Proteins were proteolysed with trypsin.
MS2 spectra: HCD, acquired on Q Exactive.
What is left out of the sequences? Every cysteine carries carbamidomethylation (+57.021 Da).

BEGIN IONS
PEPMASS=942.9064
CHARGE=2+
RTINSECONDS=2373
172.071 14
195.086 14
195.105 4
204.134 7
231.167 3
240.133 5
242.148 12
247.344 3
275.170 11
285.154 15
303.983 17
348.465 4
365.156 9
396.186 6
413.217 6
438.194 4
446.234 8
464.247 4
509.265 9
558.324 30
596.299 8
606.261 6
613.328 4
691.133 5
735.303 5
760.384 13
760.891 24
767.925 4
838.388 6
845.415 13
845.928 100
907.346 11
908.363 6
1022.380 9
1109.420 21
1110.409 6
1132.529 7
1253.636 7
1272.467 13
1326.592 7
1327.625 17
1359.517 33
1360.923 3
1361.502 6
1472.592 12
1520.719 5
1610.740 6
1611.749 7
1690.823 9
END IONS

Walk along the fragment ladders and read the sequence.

Precursor neutral mass is 1883.798 Da (m/z 942.9064, charge state 2+).

Reading from the C-terminal end, the y series starts at water plus a proton (19.018):
y2 275.170: +256.152 = a gap, perhaps K + Q
y? 446.234: +171.064 = a gap, perhaps G + N
y? 606.261: +160.027 = C(+57.02)
y? 735.303: +129.042 = E
y? 907.346: +172.043 = a gap, perhaps D + G
y? 1022.380: +115.034 = D
y? 1109.420: +87.040 = S
y? 1272.467: +163.047 = Y
y? 1359.517: +87.050 = S
y? 1472.592: +113.075 = L/I
The whole peptide (MH+) lies 412.21 above the last y ion, matching a gap, not read here

Take a proton (1.007) as the start and read the b series from the N-terminus:
b2 172.071: +171.064 = a gap, perhaps G + N
b3 285.154: +113.083 = L/I
b4 413.217: +128.063 = Q
b6 613.328: +200.111 = a gap, perhaps L/I + S, or T + V

So far the sequence reads [gap 171.064]LQLSYSD[gap 172.043]EC[gap 171.064][gap 256.152], with masses in place of the unread parts. L = Leu or Ile.

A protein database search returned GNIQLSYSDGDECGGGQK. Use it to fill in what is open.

GN weighs 171.064, for the gap of 171.064.
GD weighs 172.048, for the gap of 172.043.
GGG weighs 171.064, for the gap of 171.064.
QK weighs 256.154, for the gap of 256.152.
The peptide's calculated mass is 1883.796 Da.

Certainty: confident
What each peak is: 1359.517 = y13; 1109.420 = y11; 285.154 = b3; 172.071 = b2; 1272.467 = y12; 845.415 = b8-H2O; 1472.592 = y14; 275.170 = y2; 907.346 = y9; 1022.380 = y10; 509.265 = b5-NH3; 596.299 = b6-NH3; 446.234 = y5; 413.217 = b4; 396.186 = b4-NH3; 606.261 = y6; 735.303 = y7; 613.328 = b6